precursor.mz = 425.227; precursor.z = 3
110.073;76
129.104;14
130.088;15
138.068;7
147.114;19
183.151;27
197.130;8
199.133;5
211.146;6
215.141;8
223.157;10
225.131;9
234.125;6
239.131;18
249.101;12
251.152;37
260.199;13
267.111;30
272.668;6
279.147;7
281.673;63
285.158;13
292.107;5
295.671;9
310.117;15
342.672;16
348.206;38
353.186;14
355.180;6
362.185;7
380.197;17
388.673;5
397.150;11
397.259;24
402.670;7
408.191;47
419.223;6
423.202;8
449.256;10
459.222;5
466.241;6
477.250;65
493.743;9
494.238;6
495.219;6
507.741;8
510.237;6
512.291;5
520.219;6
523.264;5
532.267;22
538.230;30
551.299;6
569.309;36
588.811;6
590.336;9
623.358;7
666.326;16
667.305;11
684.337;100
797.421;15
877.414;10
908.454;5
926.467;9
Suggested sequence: PLHEIN[+0.9840]GDHLK
Match probability: 99%
Mods: deamidation on N6
Elemental formula: C56H88N16O18
Share of listed intensity explained: 75%
Backbone bonds with an ion: 10 of 10
Organism: Homo sapiens
Assigned peaks: Imm-H 110.073, y(1)-18 129.104, y(1)-17 130.088, y(1) 147.114, a(2) 183.151, y(3)^2 199.133, b(2) 211.146, internal LH-28 223.157, b(4)^2 239.131, internal HE-18 249.101, internal LH 251.152, y(2) 260.199, internal HE 267.111, y(5)^2 285.158, b(5)^2 295.671, internal GDH 310.117, y(6)^2 342.672, b(3) 348.206, b(6)^2 353.186, y(9)^3 355.180, internal LHE-18 362.185, internal LHE 380.197, y(3) 397.259, precursor-18^3 419.223, internal GDHL 423.202, a(4) 449.256, b(4) 477.250, b(9)^2 507.741, y(4) 512.291, y(9)-18^2 523.264, y(9)^2 532.267, y(5)-18 551.299, y(5) 569.309, y(10)^2 588.811, b(5) 590.336, y(6)-18 666.326, y(6)-17 667.305, y(6) 684.337, y(7) 797.421, b(8) 877.414, y(8)-18 908.454, y(8) 926.467

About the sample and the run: The sample was taken from Homo sapiens. The peptide ions were fragmented by HCD.